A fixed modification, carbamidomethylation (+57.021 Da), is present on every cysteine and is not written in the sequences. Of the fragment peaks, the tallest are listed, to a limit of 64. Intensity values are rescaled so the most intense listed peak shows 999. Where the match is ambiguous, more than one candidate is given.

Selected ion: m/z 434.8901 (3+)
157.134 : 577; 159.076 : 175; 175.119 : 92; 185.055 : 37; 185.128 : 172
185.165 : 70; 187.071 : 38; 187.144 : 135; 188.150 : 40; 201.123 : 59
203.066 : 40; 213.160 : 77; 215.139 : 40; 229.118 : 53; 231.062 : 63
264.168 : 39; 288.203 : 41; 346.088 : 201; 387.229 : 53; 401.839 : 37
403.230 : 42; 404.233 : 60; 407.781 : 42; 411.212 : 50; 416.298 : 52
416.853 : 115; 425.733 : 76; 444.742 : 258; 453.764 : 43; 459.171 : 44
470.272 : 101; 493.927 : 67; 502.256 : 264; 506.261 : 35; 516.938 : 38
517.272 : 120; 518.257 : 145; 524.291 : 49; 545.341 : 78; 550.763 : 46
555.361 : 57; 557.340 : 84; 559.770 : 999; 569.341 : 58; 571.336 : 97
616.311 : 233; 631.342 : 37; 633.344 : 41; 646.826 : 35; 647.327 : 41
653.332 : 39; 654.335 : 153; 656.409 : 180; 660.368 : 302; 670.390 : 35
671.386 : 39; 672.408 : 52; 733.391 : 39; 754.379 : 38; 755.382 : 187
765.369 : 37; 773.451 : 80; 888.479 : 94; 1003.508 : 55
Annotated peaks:
175.119  y1 +R
288.203  y2 +L
416.298  y3 +K
545.341  y4 +E
660.368  y5 +D
773.451  y6 +I
387.229  y6²⁺
888.479  y7 +D
444.742  y7²⁺
1003.508  y8 +D
502.256  y8²⁺
559.770  y9²⁺ +D
616.311  y10²⁺ +L
411.212  y10³⁺
185.128  b2 +AL
264.168  y4-H2O²⁺
550.763  y9-H2O²⁺
157.134  a2
201.123  internal LD-CO
203.066  internal DD-CO
229.118  internal LD
231.062  internal DD
346.088  internal DDD
459.171  internal LDDD
Candidate peptides:
* ALDDDIDEKLR 99%
Chemical formula: C54H91N15O22; Monoisotopic mass: 1301.6463 Da; Bonds covered: 10 of 10; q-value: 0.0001; Measured neutral mass: 1301.648 Da; Residues the ladder does not order: none

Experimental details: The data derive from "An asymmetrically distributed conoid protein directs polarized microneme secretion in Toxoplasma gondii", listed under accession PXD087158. The sample under study is from Toxoplasma gondii ME49. Biotinylated proteins enriched on streptavidin magnetic beads, separated by SDS-PAGE, in-gel reduced, alkylated and trypsin-digested; peptides analysed by LC-MS/MS on Orbitrap Astral and Orbitrap Eclipse. Sample details: extract: streptavidin enrichment of biotinylated proteins, in-gel tryptic digest. Digested with trypsin.